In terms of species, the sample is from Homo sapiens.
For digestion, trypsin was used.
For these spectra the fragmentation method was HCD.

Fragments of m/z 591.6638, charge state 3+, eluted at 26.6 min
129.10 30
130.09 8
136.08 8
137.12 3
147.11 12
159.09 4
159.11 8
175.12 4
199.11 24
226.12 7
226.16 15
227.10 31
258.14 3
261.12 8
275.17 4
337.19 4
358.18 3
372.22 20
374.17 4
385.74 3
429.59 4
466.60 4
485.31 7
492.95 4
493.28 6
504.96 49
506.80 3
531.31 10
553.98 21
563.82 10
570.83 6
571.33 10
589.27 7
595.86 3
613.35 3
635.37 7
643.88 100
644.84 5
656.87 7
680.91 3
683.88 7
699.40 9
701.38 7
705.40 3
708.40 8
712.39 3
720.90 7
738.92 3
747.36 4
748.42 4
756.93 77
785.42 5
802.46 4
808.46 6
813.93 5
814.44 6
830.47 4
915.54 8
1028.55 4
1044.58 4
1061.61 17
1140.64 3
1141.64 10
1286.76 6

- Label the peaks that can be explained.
  147.11 = y(1) +K, 275.17 = y(2) +Q, 372.22 = y(3) +P, 485.31 = y(4) +L, 808.46 = y(7) +PPE, 1061.61 = y(9) +PR, 531.31 = y(9)^2, 1286.76 = y(11) +PK, 643.88 = y(11)^2, 708.40 = y(12)^2 +E, 756.93 = y(13)^2 +P, 504.96 = y(13)^3, 830.47 = y(14)^2 +F, 553.98 = y(14)^3, 261.12 = b(2) +[Acetyl]-AF, 358.18 = b(3) +P, 644.84 = b(11)^2, 701.38 = b(12)^2 +L, 813.93 = b(14)^2 +PQ, 129.10 = y(1)-H2O, 130.09 = y(1)-NH3, 258.14 = y(2)-NH3, 635.37 = y(11)-NH3^2, 699.40 = y(12)-H2O^2, 748.42 = y(13)-NH3^2, 199.11 = internal PE-CO, 226.12 = internal PQ, 226.16 = internal PK, 227.10 = internal PE, 374.17 = internal FPE, 705.40 = internal PEPKPR, 814.44 = b(14)^2 13C

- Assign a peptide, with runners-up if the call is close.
  [Acetyl]-AFPEPKPRPPELPQK
P(correct): 0.99